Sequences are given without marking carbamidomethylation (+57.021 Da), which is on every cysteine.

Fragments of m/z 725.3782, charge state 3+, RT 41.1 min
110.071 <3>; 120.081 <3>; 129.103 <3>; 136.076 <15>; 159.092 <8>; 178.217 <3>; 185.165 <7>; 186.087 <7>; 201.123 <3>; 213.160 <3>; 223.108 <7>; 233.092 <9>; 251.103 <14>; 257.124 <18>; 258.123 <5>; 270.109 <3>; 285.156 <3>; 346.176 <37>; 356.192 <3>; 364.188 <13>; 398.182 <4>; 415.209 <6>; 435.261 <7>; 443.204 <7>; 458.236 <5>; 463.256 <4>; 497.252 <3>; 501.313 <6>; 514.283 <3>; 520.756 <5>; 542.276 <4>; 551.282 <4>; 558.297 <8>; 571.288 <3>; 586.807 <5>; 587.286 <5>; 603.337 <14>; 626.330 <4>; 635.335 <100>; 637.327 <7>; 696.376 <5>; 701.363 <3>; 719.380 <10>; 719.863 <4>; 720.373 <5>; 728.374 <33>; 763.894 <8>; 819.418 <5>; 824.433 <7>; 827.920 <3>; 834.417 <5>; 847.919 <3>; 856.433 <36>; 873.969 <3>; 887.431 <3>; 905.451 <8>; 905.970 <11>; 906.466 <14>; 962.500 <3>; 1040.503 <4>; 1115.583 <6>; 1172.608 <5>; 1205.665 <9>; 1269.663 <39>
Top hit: YSLVGQAWPGPLADM[Oxidation]APTRK
Probability correct: 99%
Other possibilities: n/a
Mods: oxidation on M15
Chemical formula: C98H152N26O28S
Monoisotopic mass: 2173.0990 Da
Mass error: +6.3 ppm
Share of listed intensity explained: 90%
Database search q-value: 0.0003
Observed mass: 2173.113 Da
Specificity: one end was not made by the enzyme
Stretches of unproven order: Y1-S2, P11-L12, D14-A16, P17-K20
What each peak is: y12++ at 635.335, b12 at 1269.663, b3-H2O at 346.176, y16++ at 856.433, y13++ at 728.374, int GQA at 257.124, imm(Y) at 136.076, y17++ 13C at 906.466, y12-CH4SO++ at 603.337, b2 at 251.103, b3 at 364.188, y17++ at 905.970, b7 at 719.380, b2-H2O at 233.092, y12-CH4SO at 1205.665, b8 at 905.451, imm(W) at 159.092, y14++ at 763.894, y10++ at 558.297, int LV-CO at 185.165, int GQAW at 443.204, a4 at 435.261, int GQ at 186.087, a2 at 223.108, y16-CH4SO++ at 824.433, y10 at 1115.583, y4 at 501.313, y11++ at 586.807, y11 at 1172.608, y13-CH4SO++ at 696.376, y13-NH3++ 13C at 720.373, int AW at 258.123, y7 at 834.417, y15-NH3++ at 819.418, int PGPLAD at 551.282, y13-NH3++ at 719.863, b4 at 463.256, y12-H2O++ at 626.330, int VGQ at 285.156, int SL at 201.123, y16-NH3++ at 847.919, b7-H2O at 701.363, y15++ at 827.920, int VGQA at 356.192, int LV at 213.160, y17-CH4SO++ at 873.969, y1-H2O at 129.103, y18++ at 962.500

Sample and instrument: Experimental condition: run type: standard; material: synthetic tryptic peptide pool. Which instrument and fragmentation? Orbitrap Fusion ETD and HCD. The sample consists of synthetic peptides.